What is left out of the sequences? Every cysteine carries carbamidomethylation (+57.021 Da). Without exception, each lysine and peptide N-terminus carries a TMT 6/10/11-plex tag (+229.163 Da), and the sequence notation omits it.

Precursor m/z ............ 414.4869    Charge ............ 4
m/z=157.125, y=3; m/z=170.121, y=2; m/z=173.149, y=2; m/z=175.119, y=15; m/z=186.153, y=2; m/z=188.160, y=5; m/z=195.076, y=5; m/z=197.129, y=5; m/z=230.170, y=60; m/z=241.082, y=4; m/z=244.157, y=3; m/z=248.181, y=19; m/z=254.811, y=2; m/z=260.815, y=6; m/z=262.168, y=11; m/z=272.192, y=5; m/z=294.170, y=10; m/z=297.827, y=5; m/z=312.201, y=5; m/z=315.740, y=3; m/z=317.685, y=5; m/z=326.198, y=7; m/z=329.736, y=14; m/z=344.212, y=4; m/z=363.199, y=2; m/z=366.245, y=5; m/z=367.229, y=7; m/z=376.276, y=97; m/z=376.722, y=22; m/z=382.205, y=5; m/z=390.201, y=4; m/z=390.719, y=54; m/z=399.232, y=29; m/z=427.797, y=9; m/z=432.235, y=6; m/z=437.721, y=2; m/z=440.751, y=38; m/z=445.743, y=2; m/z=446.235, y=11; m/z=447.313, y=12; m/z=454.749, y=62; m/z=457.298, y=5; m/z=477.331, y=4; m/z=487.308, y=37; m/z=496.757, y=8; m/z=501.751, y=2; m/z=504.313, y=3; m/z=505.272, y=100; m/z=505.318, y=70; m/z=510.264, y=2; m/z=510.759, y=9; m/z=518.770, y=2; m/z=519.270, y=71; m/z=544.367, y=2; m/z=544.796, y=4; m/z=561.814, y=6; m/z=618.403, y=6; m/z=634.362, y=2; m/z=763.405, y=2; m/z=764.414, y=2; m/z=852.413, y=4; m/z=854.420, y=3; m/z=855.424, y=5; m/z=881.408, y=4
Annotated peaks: 376.276 y1 | 519.270 b6++ | 505.318 y2 | 454.749 b5++ | 230.170 whole tag | 390.719 b4++ | 487.308 y2-H2O | 262.168 b2++ | 446.235 b5-NH3++ | 510.759 b6-NH3++ | 367.229 b1 | 326.198 b3++ | 618.403 y3 | 260.815 b4+++ | 317.685 b3-NH3++ | 382.205 b4-NH3++ | 244.157 y2-H2O++ | 634.362 b3-NH3 | 763.405 b4-NH3 | 510.264 b6-H2O++ | 445.743 b5-H2O++
First choice: HRQEQELEK
Confidence: 0.99
Chemical formula: C65[13C]8H121N19[15N]2O22
Calculated monoisotopic mass: 1653.9204 Da
Precursor mass error: -1.2 ppm
Explained intensity: 57%
Bond coverage: 8 of 8
Neutral mass: 1653.918 Da
Stretches of unproven order: none

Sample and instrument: Sample origin: Homo sapiens. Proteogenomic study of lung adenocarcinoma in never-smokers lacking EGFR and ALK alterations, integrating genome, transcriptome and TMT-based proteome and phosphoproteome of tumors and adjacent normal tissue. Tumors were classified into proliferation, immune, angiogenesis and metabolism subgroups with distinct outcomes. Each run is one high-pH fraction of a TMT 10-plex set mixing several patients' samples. The protease used was trypsin. Which instrument and fragmentation? Q Exactive and HCD.